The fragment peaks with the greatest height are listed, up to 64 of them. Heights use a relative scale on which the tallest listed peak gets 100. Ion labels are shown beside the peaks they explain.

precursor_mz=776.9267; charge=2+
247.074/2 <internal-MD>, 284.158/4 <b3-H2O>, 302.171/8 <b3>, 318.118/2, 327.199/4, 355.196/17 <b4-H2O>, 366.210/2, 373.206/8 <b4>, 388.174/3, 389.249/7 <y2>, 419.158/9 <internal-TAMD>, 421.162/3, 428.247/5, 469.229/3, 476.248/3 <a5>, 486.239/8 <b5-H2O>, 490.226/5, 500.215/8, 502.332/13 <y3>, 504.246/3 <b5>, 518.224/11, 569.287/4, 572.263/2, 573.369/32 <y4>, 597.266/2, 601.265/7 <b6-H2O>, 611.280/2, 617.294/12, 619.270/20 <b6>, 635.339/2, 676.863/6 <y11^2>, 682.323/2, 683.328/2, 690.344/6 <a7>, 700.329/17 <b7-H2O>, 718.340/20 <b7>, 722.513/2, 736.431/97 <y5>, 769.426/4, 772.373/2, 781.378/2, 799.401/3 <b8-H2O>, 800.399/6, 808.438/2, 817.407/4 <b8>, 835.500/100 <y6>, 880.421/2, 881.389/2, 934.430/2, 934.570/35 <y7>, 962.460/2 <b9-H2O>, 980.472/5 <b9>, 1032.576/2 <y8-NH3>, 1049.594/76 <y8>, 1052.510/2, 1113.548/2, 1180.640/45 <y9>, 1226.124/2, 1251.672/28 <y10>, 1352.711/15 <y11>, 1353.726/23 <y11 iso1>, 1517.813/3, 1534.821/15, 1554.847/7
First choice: TVTAMDVVYALK[hydroxyisobutyryl]R
Posterior probability: 90%
Error: +3.7 ppm | Neutral mass: 1551.839 Da

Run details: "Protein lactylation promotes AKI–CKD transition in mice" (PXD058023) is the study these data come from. The sample was sourced from Mus musculus. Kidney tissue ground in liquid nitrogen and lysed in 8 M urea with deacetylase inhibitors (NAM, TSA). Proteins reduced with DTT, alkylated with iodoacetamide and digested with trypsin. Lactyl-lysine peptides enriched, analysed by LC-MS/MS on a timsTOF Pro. Peptides were produced with trypsin as the protease. MS used: timsTOF Pro. Peaks come from MaxQuant's processed lists, in which most multiply charged fragments are given as 1+.